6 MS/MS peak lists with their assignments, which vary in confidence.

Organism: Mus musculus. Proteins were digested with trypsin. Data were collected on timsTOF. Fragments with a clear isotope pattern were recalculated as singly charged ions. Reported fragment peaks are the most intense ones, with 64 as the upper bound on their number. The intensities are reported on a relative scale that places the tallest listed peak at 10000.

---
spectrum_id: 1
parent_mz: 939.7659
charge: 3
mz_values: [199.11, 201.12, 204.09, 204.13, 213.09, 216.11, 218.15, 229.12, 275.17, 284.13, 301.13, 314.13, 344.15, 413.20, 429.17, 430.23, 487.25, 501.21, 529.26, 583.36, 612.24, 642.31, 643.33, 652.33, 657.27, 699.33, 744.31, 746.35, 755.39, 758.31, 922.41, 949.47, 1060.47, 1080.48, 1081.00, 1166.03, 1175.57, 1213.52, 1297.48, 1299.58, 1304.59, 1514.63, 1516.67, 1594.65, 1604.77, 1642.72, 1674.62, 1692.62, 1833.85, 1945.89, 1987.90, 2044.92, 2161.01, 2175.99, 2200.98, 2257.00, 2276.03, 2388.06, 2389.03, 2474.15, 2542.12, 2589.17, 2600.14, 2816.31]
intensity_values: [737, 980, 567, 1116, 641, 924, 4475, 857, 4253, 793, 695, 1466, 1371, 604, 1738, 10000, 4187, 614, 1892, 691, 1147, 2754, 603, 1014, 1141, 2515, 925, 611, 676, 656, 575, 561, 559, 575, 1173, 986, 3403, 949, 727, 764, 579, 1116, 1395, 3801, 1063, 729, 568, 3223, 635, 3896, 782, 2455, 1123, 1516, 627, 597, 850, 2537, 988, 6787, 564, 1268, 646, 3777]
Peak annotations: no ion series assigned
Sequence: unassigned

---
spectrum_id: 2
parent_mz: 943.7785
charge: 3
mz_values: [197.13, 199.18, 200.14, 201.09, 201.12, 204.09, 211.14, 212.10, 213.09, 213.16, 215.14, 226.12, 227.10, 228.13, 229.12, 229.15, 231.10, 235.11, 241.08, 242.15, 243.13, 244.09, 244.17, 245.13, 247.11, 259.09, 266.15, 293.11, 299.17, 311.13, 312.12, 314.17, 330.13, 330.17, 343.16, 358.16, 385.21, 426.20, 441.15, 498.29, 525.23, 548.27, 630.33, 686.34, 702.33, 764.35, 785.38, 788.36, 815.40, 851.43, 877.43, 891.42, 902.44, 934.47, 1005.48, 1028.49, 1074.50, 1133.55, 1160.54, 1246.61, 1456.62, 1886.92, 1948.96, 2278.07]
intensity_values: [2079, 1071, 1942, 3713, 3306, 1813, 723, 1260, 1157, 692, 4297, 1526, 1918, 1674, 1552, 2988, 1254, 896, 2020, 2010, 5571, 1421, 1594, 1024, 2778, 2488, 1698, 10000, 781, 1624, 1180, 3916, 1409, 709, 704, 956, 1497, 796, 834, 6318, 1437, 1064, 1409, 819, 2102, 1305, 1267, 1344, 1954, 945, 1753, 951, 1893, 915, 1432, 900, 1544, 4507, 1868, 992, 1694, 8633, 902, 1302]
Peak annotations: 293.11 y(2)-H2O | 243.13 b(2) | 1133.55 b(10) | 215.14 a(2) | 314.17 b(3) | 877.43 b(8) | 385.21 b(4) | 1005.48 b(9) | 330.13 internal EEA | 764.35 b(7) | 312.12 internal EEA-H2O | 548.27 b(5) | 358.16 internal DLE | 330.17 internal TDL
Sequence: LEAAYTDLQQILESEKDLEEAEEY, fairly confident

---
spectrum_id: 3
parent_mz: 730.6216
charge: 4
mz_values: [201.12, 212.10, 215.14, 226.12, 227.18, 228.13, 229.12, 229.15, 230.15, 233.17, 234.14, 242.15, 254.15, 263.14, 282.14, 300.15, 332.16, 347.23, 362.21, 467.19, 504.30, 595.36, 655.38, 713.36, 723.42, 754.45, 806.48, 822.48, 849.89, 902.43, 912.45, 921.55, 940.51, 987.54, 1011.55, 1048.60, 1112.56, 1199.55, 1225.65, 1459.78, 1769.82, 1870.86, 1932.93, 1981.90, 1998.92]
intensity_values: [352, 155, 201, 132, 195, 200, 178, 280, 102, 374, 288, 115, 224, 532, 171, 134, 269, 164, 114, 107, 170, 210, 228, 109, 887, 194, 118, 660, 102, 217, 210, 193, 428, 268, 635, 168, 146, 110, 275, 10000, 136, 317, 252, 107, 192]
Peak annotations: 723.42 b(6) | 822.48 b(7) | 1870.86 y(17) | 229.15 y(2)-NH3 | 987.54 y(9) | 1932.93 b(17) | 595.36 b(5) | 215.14 y(4)-NH3 2+ | 921.55 b(8) | 1998.92 y(18) | 347.23 y(3) | 1769.82 y(16) | 362.21 b(6) 2+ | 1981.90 y(18)-NH3 | 849.89 y(15) 2+
Sequence: RPLIDQVVQTALSETQDPEEVSVTVK with a calcium ion in place of two protons (+37.947 Da); the site is not settled, tentative

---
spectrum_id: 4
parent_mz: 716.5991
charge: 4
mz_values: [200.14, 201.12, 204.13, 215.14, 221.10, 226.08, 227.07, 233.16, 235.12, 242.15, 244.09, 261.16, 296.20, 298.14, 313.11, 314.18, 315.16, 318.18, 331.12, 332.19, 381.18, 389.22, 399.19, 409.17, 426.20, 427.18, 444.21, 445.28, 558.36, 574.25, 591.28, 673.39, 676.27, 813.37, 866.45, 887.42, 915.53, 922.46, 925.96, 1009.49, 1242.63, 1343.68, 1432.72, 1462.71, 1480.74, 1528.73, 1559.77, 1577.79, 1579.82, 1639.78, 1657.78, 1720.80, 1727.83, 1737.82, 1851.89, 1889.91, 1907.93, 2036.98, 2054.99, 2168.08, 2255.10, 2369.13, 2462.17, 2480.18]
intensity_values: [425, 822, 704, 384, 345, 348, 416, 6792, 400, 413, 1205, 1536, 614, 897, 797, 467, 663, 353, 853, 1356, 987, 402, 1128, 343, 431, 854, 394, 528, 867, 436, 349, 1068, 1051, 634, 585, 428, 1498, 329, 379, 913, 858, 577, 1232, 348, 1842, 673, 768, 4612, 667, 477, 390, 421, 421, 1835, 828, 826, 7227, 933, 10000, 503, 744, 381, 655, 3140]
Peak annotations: 233.16 a(2) | 261.16 b(2) | 915.53 y(8) | 332.19 y(3) | 673.39 y(6) | 558.36 y(5) | 1242.63 y(11)-H2O | 2255.10 y(19)-H2O | 204.13 y(2) | 315.16 y(3)-NH3 | 445.28 y(4) | 314.18 y(3)-H2O | 574.25 b(5)-NH3 | 887.42 b(22) 3+ | 389.22 b(3) | 444.21 internal IQDS | 318.18 internal IFG | 591.28 b(5)
Sequence: FIQDSIFGLC(cam)PHM(cam)TEDNKDLIQGK, doubtful / FIQDSIFGLC(cam)PH(cam)MTEDNKDLIQGK, doubtful
Localization is not certain.

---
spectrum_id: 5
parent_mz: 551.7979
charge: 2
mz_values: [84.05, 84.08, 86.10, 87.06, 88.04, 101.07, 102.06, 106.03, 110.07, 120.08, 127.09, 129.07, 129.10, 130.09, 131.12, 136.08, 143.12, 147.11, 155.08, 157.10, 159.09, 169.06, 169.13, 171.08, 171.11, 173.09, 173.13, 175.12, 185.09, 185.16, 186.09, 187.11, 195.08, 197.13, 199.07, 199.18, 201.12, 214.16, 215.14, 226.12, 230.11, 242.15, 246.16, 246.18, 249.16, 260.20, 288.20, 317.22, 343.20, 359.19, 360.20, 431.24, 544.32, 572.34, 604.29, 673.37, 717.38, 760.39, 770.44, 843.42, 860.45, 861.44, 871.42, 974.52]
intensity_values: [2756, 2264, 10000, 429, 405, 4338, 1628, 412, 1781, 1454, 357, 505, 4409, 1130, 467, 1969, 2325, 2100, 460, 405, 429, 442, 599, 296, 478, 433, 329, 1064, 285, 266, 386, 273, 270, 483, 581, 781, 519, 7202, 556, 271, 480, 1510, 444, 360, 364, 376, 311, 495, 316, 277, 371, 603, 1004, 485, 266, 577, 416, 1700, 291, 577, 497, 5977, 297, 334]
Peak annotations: 86.10 imm(L/I) | 214.16 a(2) | 861.44 y(8) | 101.07 a(1) | 84.05 imm(E-H2O) | 760.39 y(7) | 102.06 imm(E) | 242.15 b(2) | 175.12 y(1) | 544.32 y(5) | 431.24 y(4) | 673.37 y(6) | 215.14 internal LT | 129.07 b(1) | 197.13 internal LT-H2O | 246.16 y(2) | 87.06 imm(N) | 186.09 internal AN | 360.20 y(3) | 974.52 y(9)
Sequence: (cam)-ALTSELANAR, fairly confident

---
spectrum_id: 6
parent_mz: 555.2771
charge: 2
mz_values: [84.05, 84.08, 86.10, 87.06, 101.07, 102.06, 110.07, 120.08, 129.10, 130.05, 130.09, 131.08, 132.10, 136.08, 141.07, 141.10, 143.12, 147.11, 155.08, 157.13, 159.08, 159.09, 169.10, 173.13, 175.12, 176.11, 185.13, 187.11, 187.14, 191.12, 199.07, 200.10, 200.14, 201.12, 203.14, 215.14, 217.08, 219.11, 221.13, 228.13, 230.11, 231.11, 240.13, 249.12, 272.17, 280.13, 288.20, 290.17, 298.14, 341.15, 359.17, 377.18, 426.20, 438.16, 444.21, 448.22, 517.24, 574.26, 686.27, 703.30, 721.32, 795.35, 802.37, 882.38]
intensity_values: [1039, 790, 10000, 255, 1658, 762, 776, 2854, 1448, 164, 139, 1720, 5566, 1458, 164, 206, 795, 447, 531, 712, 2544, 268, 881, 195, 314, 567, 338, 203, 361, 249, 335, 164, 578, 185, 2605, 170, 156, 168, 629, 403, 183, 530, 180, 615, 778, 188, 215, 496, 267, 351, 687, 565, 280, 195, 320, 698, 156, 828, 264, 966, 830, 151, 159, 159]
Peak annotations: 86.10 imm(L/I) | 120.08 imm(F) | 203.14 y(2) | 703.30 b(7)-H2O | 721.32 b(7) | 84.08 imm(K-NH3) | 448.22 internal KGDF | 290.17 y(3) | 185.13 y(2)-H2O | 199.07 b(2)-H2O | 230.11 b(5) 2+ | 802.37 b(8)-H2O | 217.08 b(2)
Sequence: TDGKGDFVSLA, fairly confident